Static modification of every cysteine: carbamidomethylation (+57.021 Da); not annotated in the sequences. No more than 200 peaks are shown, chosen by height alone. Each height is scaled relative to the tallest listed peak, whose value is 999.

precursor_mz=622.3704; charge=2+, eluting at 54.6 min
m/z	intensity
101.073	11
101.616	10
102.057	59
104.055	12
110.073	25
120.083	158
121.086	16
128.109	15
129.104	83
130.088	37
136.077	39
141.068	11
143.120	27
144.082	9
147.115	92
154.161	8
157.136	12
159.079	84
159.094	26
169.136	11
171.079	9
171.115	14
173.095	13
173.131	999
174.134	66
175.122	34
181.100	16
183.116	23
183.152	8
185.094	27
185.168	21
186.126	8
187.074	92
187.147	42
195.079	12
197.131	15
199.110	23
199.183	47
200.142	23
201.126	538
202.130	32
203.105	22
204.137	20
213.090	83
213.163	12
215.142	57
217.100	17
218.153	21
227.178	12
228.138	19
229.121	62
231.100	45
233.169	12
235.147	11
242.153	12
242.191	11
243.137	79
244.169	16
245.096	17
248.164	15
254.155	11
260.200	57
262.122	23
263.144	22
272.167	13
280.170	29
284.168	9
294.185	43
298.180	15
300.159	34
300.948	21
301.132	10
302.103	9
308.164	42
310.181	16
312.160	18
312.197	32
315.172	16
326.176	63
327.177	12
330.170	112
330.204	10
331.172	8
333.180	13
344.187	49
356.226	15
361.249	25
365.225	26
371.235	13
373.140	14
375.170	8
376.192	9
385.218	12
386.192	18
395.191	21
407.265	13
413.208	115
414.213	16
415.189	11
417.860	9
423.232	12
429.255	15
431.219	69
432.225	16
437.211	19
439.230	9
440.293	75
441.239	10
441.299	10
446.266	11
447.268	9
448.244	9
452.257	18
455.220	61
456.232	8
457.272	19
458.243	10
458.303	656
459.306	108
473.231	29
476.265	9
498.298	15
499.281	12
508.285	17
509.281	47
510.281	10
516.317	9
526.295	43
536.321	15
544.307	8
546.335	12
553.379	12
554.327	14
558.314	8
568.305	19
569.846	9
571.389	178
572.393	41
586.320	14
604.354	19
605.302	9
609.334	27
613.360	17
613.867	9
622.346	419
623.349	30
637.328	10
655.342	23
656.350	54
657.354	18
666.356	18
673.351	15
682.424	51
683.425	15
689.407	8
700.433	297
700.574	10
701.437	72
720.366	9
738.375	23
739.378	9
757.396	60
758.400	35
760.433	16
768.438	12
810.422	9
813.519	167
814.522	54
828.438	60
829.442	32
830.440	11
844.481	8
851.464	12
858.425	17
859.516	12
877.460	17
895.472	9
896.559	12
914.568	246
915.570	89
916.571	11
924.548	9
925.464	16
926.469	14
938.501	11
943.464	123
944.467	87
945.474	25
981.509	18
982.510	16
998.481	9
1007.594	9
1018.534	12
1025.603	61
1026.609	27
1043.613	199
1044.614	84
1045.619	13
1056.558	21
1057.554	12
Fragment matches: imm E 102.057, y1-H2O 129.104, y1-NH3 130.088, y1 147.115, internal-PT-CO 171.115, a2 173.131, a2 M+1 174.134, internal-PT-H2O 181.100, b2-H2O 183.116, internal-TI-CO 187.147, internal-TI-H2O 197.131, internal-PT 199.110, b2 201.126, b2 M+1 202.130, internal-ET-CO 203.105, internal-ET-H2O 213.090, internal-TI 215.142, internal-ET 231.100, y2-H2O 242.191, internal-LE 243.137, y2 260.200, internal-IPT-H2O 294.185, b3-H2O 312.160, internal-IPT 312.197, internal-LET-H2O 326.176, internal-LET-H2O M+1 327.177, b3 330.170, b3 M+1 331.172, internal-LET 344.187, y3 361.249, y7++ 407.265, b4-H2O 413.208, b4-H2O M+1 414.213, b4 431.219, b4 M+1 432.225, y4-H2O 440.293, internal-EIPT 441.239, y4-H2O M+1 441.299, internal-LETI 457.272, y4 458.303, y4 M+1 459.306, internal-ETIE 473.231, b5-H2O 526.295, b5 544.307, y5-H2O 553.379, y10-H2O++ 569.846, y5 571.389, y5 M+1 572.393, parent-H2O++ 613.360, parent-H2O++ M+1 613.867, b6-H2O 655.342, b6 673.351, y6-H2O 682.424, y6-H2O M+1 683.425, y6 700.433, y6 M+1 701.437, y7 813.519, y7 M+1 814.522, y8-H2O 896.559, y8 914.568, y8 M+1 915.570, y8 M+2 916.571, y9-H2O 1025.603, y9-H2O M+1 1026.609, y9 1043.613, y9 M+1 1044.614, y9 M+2 1045.619
Sequences that fit:
1. SLETIEIPTLK - confident, 99%
Modifications: none; Monoisotopic mass: 1242.7071 Da; Error: +15.4 ppm; Bonds covered: 9 of 10; Organism: Carnobacterium maltaromaticum; Measured neutral mass: 1242.726 Da; Order not shown by the fragments: S1-L2

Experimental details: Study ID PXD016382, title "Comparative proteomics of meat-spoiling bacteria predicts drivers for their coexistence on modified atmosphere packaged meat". The proteins were cleaved with trypsin. MS/MS on Q Exactive HF-X, fragmentation by HCD.